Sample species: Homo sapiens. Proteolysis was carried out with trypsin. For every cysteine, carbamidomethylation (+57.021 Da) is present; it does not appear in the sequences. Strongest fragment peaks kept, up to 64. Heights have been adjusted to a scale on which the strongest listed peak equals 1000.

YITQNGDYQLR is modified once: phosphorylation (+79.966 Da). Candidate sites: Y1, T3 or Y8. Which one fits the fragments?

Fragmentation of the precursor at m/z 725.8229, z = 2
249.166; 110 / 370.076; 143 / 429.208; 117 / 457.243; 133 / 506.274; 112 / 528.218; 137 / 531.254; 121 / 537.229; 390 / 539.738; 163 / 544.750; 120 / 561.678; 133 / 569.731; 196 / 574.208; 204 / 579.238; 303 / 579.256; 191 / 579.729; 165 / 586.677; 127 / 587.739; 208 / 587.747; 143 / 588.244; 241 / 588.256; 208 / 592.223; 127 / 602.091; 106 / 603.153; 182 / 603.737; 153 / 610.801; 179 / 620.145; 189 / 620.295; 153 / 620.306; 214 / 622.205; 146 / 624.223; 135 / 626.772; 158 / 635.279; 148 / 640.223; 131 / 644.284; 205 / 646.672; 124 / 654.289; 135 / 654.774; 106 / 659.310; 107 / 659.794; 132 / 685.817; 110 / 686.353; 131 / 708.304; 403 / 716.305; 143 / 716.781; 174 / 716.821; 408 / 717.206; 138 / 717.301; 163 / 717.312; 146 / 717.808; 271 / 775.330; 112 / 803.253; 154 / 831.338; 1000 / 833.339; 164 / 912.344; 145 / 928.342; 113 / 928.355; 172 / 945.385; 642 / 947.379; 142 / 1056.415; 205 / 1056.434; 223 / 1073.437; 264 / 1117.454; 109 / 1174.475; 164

Y8 bears the modification, and the peptide is YITQNGDY[Phospho]QLR. A modification at Y8 accounts for y(8)++ at 537.229, y(6)+ at 831.338 and y(7)+ at 945.385, whereas one at T3 does not. Y8, not Y1, is consistent with y(8)++ at 537.229, y(6)+ at 831.338 and y(7)+ at 945.385.

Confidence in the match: 99%
Marked peaks:
831.338: y(6)+
945.385: y(7)+
1073.437: y(8)+
537.229: y(8)++
1174.475: y(9)+
587.747: y(9)++
644.284: y(10)++
620.306: b(5)+
928.355: y(7)-NH3+
1056.415: y(8)-NH3+
528.218: y(8)-H2O++
579.238: y(9)-NH3++
635.279: y(10)-H2O++
659.310: b(6)-H2O+
775.330: b(7)-NH3+
716.821: parent-H2O++
717.312: parent-NH3++
457.243: int(ITQN)